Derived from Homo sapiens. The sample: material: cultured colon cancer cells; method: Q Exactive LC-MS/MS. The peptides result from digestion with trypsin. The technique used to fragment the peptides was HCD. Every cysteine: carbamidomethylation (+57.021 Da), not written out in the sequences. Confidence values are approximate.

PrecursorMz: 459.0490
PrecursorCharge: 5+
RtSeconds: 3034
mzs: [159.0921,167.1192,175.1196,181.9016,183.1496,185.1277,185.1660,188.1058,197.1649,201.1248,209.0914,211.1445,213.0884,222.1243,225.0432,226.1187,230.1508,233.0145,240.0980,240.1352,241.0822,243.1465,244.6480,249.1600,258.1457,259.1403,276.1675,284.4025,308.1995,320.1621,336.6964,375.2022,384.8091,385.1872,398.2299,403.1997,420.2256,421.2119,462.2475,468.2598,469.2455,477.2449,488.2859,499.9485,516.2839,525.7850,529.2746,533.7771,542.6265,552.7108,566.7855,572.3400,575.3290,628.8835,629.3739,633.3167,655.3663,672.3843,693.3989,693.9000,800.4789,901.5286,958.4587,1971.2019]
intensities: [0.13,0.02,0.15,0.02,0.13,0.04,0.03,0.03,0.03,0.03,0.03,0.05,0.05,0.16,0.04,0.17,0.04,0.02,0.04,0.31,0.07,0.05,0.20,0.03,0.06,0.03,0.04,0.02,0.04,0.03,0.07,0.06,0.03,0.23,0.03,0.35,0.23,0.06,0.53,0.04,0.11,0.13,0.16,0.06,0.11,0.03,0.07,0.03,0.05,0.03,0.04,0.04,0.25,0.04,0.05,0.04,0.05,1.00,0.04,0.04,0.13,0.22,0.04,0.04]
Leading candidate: EKYIDQEELNKTKPIWTR [0.99]
Mods: none | Chemical formula: C103H163N27O32 | Calculated monoisotopic mass: 2290.1957 Da | Error: +5.6 ppm | Share of listed intensity explained: 59% | Backbone bonds with an ion: 12 of 17
Fragment matches: {"159.0921": "imm W", "175.1196": "y1", "183.1496": "internal-PI-CO", "211.1445": "internal-PI", "230.1508": "a2", "240.1352": "b2-H2O", "243.1465": "internal-NK", "258.1457": "b2", "259.1403": "y2-NH3", "276.1675": "y2", "336.6964": "y5 2+", "403.1997": "b3-H2O", "421.2119": "b3", "462.2475": "y3", "516.2839": "b4-H2O", "572.3400": "y9 2+", "575.3290": "y4", "628.8835": "y10 2+", "672.3843": "y5", "693.3989": "y11 2+", "693.9000": "y11 2+ isotope", "800.4789": "y6", "901.5286": "y7"}